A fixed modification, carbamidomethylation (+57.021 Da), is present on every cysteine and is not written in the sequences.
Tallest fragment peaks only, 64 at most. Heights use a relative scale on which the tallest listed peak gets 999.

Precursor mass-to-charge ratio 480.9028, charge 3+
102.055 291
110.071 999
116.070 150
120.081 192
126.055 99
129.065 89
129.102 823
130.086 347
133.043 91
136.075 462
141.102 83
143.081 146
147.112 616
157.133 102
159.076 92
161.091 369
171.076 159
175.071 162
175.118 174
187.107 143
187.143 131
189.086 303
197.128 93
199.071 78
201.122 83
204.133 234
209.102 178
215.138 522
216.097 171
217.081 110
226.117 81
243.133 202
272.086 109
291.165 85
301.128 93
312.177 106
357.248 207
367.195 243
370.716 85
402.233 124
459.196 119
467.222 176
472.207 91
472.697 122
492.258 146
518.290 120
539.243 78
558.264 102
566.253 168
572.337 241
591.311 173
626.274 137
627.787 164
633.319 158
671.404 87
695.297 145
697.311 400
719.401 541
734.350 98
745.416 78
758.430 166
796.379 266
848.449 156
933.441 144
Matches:
  HALEDELDKNEK 99%
PTMs: none
Formula: C60H97N17O24
Monoisotopic mass: 1439.6892 Da
Intensity explained: 30%
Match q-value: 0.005
From protein: Major antigen-like (LOC116302483, A0A6P8IMP2)
Protein positions: 1506-1517
Observed mass: 1439.687 Da
Cleavage: one end was not made by the enzyme
Peak assignments: 102.055: imm. E; 110.071: imm. H; 129.102: y1-18; 130.086: y1-17; 147.112: y1; 209.102: b2; 226.117: b4^2; 518.290: y4; 566.253: b5; 633.319: y5; 695.297: b6

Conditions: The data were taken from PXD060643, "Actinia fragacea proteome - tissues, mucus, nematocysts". The material is from Actinia fragacea. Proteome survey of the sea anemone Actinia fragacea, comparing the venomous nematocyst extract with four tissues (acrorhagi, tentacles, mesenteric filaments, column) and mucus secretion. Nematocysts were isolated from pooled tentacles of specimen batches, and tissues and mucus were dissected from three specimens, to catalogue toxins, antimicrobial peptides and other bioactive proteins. Sample details: extract: SDT buffer protein extract, trypsin digest. For digestion, trypsin was used. Instrument used: Q Exactive HF. Fragmentation used: HCD.